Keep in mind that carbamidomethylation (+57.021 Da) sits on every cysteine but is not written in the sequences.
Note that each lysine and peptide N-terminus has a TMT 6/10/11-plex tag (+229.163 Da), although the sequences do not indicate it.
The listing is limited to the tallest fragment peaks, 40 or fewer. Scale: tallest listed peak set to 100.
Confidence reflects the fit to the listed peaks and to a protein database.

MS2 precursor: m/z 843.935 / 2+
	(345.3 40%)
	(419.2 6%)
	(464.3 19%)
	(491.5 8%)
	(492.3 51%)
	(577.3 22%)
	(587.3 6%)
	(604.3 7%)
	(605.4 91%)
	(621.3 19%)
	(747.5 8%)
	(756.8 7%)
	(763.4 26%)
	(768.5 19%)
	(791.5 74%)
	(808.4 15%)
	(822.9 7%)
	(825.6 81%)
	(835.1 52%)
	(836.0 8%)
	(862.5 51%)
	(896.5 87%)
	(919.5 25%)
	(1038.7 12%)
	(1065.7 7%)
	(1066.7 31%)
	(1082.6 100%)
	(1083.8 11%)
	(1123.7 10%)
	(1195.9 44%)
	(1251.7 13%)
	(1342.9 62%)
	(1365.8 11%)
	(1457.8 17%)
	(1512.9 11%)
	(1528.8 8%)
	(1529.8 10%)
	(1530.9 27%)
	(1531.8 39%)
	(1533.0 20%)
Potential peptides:
  DFLWAGFGQNFR 99%
Modifications: only the fixed ones | Elemental formula: C78[13C]4H112N19[15N]O19 | Calculated monoisotopic mass: 1685.8517 Da | Intensity explained: 85% | Backbone bonds with an ion: 11 of 11 | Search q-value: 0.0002 | Protein: phosphoenolpyruvate carboxykinase (GTP) (PAPYR_1883, A0ABQ8UUK3) | Location: 594-605 | Taxon: Paratrimastix pyriformis | Precursor neutral mass: 1685.855 Da | Residues the ladder does not order: none
Identified fragments: 345.3 [b1]; 419.2 [y3-NH3]; 464.3 [a2]; 492.3 [b2]; 577.3 [a3]; 587.3 [b3-H2O]; 604.3 [y5-NH3]; 605.4 [b3]; 621.3 [y5]; 763.4 [a4]; 768.5 [y6]; 791.5 [b4]; 825.6 [y7]; 835.1 [parent-H2O++]; 862.5 [b5]; 896.5 [y8]; 919.5 [b6]; 1038.7 [a7]; 1065.7 [y9-NH3]; 1066.7 [b7]; 1082.6 [y9]; 1083.8 [y9 isotope]; 1123.7 [b8]; 1195.9 [y10]; 1251.7 [b9]; 1342.9 [y11]; 1365.8 [b10]; 1512.9 [b11]

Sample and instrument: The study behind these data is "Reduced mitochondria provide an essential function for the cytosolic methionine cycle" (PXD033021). Organism of origin: Paratrimastix pyriformis. The study maps the subcellular proteome of the free-living anaerobic flagellate Paratrimastix pyriformis, which has reduced mitochondria, using LOPIT. Differential centrifugation fractions were TMT-labelled, pooled into one multiplex and split into high-pH reversed-phase fractions, to assign proteins to organelles including those of one-carbon folate metabolism. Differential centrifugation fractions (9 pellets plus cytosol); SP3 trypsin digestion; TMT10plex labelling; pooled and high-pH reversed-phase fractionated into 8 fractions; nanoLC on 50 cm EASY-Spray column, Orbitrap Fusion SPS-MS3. Enzyme used for proteolysis: trypsin. Acquisition: CID on Orbitrap Fusion. The fragment scans are low resolution (about ±0.5 m/z).